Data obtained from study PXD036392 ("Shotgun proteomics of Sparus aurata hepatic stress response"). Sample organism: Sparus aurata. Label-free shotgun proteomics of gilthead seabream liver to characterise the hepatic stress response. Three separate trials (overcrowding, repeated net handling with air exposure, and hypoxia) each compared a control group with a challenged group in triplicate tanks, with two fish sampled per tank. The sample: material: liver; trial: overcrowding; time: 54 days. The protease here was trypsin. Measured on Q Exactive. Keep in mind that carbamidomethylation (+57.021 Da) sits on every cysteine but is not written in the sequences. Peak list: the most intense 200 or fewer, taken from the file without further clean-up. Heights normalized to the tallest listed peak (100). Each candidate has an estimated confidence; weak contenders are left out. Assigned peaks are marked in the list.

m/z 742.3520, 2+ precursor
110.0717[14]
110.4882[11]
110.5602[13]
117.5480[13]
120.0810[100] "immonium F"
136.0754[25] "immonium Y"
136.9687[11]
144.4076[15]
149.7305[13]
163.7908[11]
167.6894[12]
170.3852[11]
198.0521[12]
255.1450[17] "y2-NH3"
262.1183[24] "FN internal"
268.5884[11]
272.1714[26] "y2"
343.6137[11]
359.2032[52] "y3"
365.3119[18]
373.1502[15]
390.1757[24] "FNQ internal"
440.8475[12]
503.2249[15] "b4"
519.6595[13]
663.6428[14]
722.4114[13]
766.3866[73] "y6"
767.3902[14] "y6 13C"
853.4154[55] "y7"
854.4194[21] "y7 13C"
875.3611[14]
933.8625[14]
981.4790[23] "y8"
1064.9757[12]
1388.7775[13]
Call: [Acetyl]-AFNQQSPFYSPR
ID confidence: 90%
Modifications: acetylation on the N-terminus
Monoisotopic mass: 1482.6892 Da
Mass error: +0.2 ppm
Explained intensity: 61%
Backbone bonds with an ion: 5 of 11
Taxon: Sparus aurata